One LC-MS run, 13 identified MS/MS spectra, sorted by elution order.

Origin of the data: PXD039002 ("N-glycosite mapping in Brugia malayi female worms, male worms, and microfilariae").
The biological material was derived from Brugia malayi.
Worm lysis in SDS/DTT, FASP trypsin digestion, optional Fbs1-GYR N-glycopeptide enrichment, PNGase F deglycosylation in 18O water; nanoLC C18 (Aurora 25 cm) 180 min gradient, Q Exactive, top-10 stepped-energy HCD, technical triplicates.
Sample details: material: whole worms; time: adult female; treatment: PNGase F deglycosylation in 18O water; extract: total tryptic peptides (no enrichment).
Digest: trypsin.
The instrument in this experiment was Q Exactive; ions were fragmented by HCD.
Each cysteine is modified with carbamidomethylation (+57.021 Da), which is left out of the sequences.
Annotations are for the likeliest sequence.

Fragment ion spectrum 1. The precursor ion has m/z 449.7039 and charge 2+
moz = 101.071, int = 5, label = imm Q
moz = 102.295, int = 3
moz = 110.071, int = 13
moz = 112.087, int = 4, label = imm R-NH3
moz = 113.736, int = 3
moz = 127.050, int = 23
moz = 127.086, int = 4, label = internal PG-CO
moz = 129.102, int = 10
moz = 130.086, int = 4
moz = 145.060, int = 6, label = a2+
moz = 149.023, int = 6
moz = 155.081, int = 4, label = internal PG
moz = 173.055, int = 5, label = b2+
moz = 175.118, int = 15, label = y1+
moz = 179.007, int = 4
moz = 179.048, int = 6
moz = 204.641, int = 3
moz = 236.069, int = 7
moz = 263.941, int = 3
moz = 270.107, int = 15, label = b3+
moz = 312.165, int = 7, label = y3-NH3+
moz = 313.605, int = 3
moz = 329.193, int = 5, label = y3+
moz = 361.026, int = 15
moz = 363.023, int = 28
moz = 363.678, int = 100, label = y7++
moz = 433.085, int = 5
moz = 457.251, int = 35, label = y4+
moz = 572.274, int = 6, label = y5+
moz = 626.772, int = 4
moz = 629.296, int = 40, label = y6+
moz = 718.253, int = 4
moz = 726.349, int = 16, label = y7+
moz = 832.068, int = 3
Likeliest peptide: GDPGDQGPR - 99%
Monoisotopic mass: 897.3941 Da

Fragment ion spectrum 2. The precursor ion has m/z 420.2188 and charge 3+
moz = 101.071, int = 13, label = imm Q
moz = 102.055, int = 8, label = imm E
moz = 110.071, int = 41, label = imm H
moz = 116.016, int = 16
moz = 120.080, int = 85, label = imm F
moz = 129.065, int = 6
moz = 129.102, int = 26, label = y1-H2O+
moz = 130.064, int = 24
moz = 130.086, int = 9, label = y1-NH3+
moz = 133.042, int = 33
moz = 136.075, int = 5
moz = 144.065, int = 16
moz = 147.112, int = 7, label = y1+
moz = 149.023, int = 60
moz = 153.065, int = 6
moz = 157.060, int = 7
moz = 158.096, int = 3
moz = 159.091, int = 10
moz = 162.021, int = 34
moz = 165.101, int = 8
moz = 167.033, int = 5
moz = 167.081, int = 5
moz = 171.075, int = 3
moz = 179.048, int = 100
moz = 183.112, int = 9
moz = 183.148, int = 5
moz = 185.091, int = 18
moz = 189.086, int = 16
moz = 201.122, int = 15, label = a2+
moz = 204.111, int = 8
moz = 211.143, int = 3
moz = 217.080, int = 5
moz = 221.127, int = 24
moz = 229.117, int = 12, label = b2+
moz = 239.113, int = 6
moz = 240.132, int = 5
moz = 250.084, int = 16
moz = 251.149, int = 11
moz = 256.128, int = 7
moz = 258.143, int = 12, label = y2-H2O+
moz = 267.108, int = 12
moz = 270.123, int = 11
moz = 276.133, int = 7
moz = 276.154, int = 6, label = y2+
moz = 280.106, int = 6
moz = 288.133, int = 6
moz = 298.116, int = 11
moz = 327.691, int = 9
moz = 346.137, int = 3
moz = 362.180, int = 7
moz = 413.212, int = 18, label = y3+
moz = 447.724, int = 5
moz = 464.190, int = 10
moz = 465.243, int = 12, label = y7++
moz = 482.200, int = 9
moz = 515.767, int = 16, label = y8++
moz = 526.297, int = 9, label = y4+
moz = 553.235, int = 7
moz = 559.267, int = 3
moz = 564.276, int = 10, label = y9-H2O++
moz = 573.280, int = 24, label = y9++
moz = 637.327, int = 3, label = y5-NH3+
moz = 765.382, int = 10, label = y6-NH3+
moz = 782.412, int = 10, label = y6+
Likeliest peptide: IDTFQQLHEK - 99%
Monoisotopic mass: 1257.6354 Da

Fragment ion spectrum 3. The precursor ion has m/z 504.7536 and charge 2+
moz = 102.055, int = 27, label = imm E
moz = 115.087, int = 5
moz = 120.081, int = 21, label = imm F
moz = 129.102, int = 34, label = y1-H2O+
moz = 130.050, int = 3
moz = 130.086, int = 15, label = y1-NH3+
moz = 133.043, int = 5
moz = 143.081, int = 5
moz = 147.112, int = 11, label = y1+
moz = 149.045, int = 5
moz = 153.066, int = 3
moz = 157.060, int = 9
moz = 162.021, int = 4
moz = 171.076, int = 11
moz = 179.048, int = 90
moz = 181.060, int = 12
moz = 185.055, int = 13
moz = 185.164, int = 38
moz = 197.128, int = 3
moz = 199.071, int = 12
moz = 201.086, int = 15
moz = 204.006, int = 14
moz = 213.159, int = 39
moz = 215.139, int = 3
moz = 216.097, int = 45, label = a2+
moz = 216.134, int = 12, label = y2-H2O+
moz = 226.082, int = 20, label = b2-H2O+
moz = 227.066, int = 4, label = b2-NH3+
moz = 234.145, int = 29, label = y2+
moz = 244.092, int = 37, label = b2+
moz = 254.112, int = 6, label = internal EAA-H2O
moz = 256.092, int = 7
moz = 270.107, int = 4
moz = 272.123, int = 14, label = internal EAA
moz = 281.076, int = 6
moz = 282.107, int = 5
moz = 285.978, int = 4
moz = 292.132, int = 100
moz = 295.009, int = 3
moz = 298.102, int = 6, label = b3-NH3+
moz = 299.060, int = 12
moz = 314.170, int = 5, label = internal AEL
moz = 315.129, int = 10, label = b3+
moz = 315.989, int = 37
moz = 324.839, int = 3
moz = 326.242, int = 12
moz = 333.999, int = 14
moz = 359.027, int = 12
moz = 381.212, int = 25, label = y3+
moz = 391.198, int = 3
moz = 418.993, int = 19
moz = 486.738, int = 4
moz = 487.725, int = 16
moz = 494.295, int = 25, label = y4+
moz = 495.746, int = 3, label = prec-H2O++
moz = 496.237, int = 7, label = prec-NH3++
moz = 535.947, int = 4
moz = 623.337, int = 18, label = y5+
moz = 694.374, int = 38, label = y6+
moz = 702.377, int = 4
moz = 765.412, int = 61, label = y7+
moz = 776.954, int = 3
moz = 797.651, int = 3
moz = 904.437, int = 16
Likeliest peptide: NEAAELFSK - 99%
Monoisotopic mass: 1007.4924 Da

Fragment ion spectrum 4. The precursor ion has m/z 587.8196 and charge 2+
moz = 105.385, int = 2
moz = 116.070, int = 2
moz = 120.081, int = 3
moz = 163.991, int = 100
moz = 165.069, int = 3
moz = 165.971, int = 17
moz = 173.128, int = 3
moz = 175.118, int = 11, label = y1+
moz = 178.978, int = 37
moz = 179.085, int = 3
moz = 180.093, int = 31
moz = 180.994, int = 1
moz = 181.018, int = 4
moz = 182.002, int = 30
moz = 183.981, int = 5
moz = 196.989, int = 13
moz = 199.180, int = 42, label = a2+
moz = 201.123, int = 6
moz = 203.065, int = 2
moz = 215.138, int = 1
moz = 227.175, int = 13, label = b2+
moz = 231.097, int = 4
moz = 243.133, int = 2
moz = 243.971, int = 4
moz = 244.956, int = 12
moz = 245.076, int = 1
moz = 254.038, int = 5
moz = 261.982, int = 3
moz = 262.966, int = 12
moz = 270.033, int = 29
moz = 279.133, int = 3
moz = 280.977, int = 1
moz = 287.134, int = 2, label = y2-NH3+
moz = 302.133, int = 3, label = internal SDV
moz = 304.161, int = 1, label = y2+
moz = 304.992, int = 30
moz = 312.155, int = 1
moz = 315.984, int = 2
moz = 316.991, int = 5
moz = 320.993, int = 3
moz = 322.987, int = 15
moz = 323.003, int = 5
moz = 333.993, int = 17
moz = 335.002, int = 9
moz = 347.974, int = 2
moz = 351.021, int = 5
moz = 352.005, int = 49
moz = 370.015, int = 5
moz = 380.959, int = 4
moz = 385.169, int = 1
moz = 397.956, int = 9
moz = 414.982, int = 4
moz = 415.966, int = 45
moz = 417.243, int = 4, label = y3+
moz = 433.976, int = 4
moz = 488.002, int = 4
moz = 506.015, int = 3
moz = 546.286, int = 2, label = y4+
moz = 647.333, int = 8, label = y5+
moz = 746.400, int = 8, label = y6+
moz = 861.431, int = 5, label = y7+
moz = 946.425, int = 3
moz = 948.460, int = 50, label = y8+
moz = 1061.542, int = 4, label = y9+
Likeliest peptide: IISDVTEIER - 99%
Monoisotopic mass: 1173.6241 Da

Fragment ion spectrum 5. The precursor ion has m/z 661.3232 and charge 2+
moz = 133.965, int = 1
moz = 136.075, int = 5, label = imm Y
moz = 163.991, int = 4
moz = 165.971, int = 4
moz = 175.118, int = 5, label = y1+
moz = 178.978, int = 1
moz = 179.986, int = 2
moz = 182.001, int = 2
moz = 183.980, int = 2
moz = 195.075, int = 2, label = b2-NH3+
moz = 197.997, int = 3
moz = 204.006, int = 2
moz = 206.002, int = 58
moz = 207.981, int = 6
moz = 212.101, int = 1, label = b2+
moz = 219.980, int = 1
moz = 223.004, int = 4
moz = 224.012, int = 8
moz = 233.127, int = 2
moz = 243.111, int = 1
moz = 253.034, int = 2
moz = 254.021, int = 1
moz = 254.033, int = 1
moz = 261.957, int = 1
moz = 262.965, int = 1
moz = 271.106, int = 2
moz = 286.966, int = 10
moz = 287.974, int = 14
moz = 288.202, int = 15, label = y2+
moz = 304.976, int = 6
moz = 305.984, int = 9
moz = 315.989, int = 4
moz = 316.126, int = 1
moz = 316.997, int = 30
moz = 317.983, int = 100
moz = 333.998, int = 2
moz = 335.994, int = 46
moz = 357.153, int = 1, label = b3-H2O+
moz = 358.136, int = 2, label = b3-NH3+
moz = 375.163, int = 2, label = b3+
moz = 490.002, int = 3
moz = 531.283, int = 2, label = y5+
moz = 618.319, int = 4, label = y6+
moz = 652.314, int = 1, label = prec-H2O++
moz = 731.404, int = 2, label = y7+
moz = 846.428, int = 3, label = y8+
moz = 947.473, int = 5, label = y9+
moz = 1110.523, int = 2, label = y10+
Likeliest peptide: NPYTDLSGADIR - 90%
Monoisotopic mass: 1320.6310 Da

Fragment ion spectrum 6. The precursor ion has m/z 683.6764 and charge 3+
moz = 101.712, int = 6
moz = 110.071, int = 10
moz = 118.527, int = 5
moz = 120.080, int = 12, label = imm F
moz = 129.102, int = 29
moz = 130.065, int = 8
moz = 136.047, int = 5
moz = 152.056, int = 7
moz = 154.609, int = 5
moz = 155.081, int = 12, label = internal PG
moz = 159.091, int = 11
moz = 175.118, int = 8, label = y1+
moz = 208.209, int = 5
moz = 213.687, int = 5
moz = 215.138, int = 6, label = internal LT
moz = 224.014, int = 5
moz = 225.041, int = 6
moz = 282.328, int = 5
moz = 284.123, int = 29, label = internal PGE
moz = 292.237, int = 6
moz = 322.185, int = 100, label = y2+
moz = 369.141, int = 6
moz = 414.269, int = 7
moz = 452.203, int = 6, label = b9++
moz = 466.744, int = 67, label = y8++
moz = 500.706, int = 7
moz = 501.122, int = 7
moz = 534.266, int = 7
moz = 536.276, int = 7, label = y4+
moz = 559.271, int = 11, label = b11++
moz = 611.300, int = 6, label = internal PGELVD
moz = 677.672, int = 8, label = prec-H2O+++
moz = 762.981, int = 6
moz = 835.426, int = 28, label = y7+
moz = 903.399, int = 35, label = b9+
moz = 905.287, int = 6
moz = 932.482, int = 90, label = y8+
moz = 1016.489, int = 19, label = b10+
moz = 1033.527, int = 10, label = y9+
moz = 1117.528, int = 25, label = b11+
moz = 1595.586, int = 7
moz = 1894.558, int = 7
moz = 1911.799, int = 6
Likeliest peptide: KVDVDSSGDLTPGELVDFR - 90%
Monoisotopic mass: 2048.0062 Da

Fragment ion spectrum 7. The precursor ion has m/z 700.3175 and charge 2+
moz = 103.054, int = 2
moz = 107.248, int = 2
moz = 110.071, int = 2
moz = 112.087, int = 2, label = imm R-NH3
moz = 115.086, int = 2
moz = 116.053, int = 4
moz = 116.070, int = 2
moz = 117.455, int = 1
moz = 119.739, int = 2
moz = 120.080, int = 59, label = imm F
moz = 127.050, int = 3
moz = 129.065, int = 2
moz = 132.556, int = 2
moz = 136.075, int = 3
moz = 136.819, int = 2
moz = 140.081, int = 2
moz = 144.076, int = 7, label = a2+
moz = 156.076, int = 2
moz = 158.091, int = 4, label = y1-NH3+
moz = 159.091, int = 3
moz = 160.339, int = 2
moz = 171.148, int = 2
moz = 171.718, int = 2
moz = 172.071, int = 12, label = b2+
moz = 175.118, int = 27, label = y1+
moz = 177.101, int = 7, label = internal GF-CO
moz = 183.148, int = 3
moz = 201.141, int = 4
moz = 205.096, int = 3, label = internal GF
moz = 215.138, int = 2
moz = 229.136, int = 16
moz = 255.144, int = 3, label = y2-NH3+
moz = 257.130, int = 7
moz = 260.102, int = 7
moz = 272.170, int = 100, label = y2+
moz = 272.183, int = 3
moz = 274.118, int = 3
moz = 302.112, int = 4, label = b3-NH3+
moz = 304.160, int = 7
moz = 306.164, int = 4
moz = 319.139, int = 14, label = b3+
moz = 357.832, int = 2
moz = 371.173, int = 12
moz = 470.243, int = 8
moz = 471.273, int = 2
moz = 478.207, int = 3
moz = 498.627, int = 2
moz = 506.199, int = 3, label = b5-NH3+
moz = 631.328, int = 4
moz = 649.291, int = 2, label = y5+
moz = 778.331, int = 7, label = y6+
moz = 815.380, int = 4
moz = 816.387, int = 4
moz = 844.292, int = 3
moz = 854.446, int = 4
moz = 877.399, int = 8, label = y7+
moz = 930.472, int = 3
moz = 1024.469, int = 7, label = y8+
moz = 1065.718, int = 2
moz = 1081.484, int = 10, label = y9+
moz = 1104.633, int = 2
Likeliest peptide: NGFGFVEFDDPR - 99%
Monoisotopic mass: 1398.6204 Da

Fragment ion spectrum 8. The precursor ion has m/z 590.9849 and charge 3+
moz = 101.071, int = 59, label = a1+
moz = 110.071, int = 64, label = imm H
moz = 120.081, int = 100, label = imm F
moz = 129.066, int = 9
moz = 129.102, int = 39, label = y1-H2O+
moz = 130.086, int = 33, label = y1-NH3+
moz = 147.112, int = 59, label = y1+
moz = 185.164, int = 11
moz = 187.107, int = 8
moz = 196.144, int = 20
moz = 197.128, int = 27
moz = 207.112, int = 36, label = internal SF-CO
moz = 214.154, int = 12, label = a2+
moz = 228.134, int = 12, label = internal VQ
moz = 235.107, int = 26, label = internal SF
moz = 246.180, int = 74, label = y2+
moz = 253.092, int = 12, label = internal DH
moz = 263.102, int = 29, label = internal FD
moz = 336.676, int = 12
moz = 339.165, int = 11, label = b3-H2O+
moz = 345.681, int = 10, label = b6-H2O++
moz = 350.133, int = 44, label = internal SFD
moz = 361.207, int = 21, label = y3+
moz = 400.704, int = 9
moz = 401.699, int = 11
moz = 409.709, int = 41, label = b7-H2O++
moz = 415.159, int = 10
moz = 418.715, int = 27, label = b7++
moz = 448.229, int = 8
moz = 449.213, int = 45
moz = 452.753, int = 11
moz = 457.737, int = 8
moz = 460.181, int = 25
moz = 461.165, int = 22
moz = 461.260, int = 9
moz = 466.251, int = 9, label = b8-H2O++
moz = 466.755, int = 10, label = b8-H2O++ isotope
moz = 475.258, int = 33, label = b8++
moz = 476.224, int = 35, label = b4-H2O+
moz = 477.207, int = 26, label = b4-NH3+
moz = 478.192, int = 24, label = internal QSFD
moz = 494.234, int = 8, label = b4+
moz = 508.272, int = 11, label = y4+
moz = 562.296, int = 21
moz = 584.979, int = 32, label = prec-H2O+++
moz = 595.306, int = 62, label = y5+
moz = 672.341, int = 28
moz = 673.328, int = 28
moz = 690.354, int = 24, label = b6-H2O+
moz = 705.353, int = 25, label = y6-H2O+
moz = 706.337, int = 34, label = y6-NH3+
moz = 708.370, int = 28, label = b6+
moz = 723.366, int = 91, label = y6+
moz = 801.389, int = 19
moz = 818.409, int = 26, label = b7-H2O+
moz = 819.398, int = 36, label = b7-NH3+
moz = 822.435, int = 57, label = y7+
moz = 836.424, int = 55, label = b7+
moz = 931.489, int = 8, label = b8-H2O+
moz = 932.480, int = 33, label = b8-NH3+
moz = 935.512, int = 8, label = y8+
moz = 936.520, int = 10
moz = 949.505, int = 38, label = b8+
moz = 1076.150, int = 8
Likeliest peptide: QLDHLTQLVQSFDVK - 99%
Monoisotopic mass: 1769.9312 Da

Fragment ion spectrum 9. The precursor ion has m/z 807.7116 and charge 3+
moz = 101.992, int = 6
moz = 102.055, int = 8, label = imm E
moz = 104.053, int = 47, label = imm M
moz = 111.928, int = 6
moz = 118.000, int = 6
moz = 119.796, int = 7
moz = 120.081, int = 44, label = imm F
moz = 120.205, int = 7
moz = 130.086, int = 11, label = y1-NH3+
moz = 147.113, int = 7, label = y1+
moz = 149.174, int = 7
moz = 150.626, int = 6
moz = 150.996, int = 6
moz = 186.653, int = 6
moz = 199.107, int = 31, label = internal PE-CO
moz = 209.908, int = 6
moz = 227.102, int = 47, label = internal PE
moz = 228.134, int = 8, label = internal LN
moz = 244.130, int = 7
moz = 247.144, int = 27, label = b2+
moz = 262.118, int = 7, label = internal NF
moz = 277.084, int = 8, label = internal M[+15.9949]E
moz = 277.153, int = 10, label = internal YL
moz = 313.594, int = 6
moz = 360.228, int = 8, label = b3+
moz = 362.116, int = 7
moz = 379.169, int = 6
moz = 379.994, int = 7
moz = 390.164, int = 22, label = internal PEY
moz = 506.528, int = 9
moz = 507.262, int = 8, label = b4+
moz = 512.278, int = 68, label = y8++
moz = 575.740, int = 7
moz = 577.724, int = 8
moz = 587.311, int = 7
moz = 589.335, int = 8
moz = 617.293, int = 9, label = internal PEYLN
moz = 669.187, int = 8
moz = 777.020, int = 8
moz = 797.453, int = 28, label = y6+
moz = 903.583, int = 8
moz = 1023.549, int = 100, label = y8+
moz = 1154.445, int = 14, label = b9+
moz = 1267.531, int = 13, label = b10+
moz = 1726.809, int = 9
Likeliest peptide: VFIM[+15.9949]ENCDELMPEYLNFIK - 90%
Monoisotopic mass: 2420.1102 Da

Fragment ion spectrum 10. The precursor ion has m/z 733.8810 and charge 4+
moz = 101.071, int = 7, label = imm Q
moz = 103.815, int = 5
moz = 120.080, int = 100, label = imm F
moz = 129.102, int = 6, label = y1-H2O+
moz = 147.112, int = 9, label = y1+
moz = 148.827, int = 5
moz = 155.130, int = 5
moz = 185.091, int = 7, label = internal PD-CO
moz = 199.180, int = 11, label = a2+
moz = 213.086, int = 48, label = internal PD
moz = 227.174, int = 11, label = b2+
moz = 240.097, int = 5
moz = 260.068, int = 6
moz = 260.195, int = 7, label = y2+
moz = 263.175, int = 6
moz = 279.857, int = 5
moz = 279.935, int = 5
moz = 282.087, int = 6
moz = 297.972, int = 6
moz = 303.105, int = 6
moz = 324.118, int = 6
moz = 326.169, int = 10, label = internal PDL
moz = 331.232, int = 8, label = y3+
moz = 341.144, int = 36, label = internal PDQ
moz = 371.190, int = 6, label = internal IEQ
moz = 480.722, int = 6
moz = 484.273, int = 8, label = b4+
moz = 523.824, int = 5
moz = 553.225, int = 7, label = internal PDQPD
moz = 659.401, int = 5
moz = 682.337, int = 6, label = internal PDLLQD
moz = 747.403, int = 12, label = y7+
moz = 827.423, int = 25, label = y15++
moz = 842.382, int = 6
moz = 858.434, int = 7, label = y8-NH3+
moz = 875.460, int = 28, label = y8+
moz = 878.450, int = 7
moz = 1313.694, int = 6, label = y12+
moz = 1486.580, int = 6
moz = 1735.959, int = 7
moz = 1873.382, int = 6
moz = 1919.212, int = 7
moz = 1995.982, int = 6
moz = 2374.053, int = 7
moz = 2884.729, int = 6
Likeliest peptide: IIEQIETGFFTPDQPDLLQDVAMALK - 90%
Monoisotopic mass: 2931.4940 Da

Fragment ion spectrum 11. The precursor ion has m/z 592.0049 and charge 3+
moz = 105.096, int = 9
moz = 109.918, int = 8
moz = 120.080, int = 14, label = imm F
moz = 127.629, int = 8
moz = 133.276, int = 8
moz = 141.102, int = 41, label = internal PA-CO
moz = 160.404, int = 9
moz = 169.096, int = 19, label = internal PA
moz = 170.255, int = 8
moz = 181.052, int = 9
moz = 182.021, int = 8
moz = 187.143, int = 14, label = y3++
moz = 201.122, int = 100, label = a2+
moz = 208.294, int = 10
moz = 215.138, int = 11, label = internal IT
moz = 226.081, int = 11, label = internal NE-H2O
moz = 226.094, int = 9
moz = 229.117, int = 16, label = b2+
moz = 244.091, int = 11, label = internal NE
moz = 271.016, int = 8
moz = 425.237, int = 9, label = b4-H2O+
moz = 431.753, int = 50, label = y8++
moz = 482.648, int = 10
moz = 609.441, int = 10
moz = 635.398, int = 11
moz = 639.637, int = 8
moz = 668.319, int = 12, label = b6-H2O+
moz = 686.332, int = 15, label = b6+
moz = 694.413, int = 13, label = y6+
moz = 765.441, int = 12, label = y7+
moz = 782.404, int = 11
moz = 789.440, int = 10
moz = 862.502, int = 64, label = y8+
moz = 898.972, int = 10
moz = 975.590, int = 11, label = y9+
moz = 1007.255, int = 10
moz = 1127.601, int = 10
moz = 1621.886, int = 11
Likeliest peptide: DITINELLPAFSSLLK - 90%
Monoisotopic mass: 1772.9924 Da

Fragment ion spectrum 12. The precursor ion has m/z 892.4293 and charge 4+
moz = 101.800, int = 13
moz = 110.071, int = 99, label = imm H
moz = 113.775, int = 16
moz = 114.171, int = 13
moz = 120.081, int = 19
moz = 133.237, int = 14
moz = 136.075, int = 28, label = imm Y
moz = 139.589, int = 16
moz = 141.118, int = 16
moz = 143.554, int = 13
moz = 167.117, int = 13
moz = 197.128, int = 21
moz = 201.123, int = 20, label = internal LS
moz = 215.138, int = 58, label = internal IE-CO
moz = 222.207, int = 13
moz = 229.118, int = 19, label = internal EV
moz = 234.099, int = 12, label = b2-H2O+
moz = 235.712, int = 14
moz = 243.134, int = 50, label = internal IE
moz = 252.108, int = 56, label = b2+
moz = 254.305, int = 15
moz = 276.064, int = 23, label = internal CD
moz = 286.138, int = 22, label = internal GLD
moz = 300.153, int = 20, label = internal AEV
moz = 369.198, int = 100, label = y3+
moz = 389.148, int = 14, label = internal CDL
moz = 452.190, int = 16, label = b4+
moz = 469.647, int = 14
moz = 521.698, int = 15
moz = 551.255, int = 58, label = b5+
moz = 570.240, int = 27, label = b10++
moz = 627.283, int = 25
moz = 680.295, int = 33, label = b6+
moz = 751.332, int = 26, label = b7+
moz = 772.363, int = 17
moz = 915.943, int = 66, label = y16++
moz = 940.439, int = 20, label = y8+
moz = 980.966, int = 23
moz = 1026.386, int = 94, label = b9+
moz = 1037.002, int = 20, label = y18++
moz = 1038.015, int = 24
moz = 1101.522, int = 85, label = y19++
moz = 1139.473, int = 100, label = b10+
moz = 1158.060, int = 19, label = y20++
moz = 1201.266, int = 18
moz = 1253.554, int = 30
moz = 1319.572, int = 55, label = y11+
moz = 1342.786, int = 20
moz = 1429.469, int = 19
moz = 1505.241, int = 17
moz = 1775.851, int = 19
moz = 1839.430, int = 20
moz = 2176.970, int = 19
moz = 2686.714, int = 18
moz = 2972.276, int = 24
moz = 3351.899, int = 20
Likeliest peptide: HNAEVEACDLLIEIEGLDLLSEYVEEVDHGR - 90%
Monoisotopic mass: 3565.6883 Da

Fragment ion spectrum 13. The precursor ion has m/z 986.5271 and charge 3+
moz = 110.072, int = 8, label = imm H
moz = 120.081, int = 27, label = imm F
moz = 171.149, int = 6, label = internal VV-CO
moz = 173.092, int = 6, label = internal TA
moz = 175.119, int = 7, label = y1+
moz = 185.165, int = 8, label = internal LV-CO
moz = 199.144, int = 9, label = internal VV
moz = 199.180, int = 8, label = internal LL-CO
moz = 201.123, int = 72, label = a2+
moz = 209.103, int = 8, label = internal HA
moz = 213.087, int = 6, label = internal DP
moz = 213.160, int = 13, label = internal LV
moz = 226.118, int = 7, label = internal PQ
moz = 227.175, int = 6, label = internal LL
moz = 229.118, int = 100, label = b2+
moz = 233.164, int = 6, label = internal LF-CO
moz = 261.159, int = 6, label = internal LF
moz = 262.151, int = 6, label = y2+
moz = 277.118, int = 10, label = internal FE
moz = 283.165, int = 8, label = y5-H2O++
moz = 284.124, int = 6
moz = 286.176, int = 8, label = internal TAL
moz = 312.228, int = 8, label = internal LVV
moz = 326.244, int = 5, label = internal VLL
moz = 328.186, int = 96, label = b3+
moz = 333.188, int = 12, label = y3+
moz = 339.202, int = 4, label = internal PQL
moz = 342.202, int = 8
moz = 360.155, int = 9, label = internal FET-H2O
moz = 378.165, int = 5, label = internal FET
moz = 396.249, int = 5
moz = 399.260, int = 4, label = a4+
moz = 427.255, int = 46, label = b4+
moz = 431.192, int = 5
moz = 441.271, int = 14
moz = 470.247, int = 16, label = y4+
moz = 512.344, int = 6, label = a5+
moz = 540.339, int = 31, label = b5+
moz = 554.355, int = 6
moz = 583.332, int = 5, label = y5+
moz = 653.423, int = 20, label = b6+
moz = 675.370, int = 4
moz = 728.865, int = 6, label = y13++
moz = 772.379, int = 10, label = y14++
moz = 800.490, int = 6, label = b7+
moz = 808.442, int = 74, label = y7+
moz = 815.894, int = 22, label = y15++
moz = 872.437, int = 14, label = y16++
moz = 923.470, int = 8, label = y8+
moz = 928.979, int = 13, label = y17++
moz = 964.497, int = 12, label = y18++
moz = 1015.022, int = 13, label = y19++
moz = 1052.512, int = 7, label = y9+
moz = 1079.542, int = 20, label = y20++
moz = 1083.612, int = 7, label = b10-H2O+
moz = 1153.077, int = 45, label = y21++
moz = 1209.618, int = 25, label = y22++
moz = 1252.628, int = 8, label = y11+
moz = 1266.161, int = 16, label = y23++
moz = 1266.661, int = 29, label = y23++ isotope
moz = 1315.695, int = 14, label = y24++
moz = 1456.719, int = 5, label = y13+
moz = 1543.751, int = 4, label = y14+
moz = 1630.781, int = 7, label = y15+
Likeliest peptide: DLVVLLFETALLSSGFSLEDPQLHASR - 99%
Monoisotopic mass: 2956.5546 Da